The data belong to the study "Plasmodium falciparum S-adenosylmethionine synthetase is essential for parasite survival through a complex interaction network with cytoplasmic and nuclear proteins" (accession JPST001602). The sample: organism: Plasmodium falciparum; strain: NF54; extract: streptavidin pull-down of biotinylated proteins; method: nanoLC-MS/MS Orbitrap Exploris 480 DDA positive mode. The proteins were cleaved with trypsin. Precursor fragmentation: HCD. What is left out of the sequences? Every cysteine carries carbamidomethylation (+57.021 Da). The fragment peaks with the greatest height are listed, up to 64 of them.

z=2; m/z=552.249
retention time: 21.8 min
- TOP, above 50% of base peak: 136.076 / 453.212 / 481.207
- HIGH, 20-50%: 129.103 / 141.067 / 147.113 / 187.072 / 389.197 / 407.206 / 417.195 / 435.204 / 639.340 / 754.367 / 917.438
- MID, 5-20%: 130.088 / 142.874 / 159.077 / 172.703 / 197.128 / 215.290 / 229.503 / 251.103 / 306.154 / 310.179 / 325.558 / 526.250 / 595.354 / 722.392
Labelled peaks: y_1 +K 147.113 | y_2 +Y 310.179 | y_4 +SE 526.250 | y_5 +L 639.340 | y_6 +D 754.367 | y_7 +Y 917.438 | b_2 +AD 187.072 | y_1-H2O 129.103 | y_1-NH3 130.088 | a_2 159.077 | imm(Y) 136.076
Proposed sequence: ADYDLSEYK - 99%
Monoisotopic mass: 1102.4819 Da
Intensity explained: 46%
Cleavages seen: 6 of 8
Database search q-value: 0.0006
Neutral mass: 1102.483 Da